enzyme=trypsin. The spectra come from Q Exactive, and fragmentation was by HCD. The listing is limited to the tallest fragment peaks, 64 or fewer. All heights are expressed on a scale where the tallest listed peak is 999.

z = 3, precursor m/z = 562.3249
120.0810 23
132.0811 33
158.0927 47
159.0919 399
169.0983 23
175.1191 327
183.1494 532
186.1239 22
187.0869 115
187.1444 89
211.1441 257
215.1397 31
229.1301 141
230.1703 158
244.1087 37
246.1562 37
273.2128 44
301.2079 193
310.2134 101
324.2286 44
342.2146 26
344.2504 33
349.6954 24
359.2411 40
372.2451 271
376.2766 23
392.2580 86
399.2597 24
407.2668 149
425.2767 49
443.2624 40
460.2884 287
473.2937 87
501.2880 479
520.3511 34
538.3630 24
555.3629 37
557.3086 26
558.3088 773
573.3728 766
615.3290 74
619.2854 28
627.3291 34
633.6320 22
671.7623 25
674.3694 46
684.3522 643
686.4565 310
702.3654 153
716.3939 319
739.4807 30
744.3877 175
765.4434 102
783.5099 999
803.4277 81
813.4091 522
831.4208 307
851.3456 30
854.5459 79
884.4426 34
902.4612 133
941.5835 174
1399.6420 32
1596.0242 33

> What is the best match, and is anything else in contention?
(tmt)-AAEGWSAPILTLAR
Chance of being right: 99%

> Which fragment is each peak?
y7 783.5099 | b4 558.3088 | y5 573.3728 | int(PI-CO) 183.1494 | b6-H2O 813.4091 | b3 501.2880 | immonium W 159.0919 | y1 175.1191 | a5 716.3939 | y6 686.4565 | b6 831.4208 | y4 460.2884 | b2 372.2451 | int(PI) 211.1441 | b1 301.2079 | b5 744.3877 | y9 941.5835 | tag ion 230.1703 | y2-NH3 229.1301 | b7 902.4612 | int(LT-CO) 187.1444 | a3 473.2937 | y7²⁺ 392.2580 | a6 803.4277 | y8 854.5459 | int(PILT) 425.2767 | y1-NH3 158.0927 | a1 273.2128 | int(PIL) 324.2286 | y3 359.2411 | y4-NH3 443.2624 | y5-H2O 555.3629 | y2 246.1562 | int(GW) 244.1087 | b7-H2O 884.4426 | a2 344.2504 | int(LT) 215.1397 | y3-NH3 342.2146 | int(PILTL) 538.3630 | int(LTLA) 399.2597 | int(AP) 169.0983

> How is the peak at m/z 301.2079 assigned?
m/z 301.2079 is b1: the first residue (A), charge 1+.